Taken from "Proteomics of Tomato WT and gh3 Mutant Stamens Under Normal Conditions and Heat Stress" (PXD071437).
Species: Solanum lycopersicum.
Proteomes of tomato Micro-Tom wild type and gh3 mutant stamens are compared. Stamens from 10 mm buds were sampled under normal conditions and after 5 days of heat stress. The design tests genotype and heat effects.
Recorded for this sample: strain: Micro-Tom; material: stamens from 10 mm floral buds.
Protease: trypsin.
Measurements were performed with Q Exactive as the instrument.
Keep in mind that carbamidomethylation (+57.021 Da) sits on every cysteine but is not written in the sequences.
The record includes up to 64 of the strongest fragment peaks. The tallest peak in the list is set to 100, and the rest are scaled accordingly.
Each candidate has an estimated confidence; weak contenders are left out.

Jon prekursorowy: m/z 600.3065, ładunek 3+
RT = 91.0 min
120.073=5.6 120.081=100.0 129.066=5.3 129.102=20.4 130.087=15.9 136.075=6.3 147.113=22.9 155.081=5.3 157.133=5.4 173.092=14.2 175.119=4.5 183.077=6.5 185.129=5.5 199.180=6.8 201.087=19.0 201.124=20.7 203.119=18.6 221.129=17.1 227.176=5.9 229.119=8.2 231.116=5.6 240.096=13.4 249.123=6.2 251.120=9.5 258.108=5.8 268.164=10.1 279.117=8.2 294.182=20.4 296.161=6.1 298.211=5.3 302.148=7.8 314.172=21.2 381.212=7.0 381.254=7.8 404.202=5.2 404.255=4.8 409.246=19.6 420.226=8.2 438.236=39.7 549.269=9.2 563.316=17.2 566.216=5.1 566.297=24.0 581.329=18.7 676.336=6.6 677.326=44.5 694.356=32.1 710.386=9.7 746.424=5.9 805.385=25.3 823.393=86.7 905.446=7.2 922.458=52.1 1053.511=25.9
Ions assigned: imm F = 120.081, y1-H2O = 129.102, y1-NH3 = 130.087, y1 = 147.113, int AL-CO = 157.133, a2 = 173.092, b2-H2O = 183.077, int AL = 185.129, int LL-CO = 199.180, b2 = 201.087, int VE-CO = 201.124, int TF-CO = 221.129, int LL = 227.176, int VE = 229.119, int MV = 231.116, int EQ-H2O = 240.096, int TF = 249.123, int FM-CO = 251.120, int EQ = 258.108, int FM = 279.117, y2 = 294.182, b3-H2O = 296.161, int ALL = 298.211, b3 = 314.172, y3 = 381.212, b4-H2O = 409.246, y4-H2O = 420.226, y4 = 438.236, y5-NH3 = 549.269, y5 = 566.297, b6-H2O = 581.329, y6-H2O = 676.336, y6-NH3 = 677.326, y6 = 694.356, y7-H2O = 805.385, y7 = 823.393, y8-NH3 = 905.446, y8 = 922.458, y9 = 1053.511
Candidate peptides:
  EALLATFMVEQQGSFK	0.99
Formula: C81H127N19O25S
Monoisotopic mass: 1797.8971 Da
Precursor mass error: +0.3 ppm
Share of listed intensity explained: 87%
Backbone bonds with an ion: 11 of 15
Source protein: Threonine dehydratase 2 biosynthetic, chloroplastic (TD2, P25306)
Order not shown by the fragments: E1-A2, L4-F7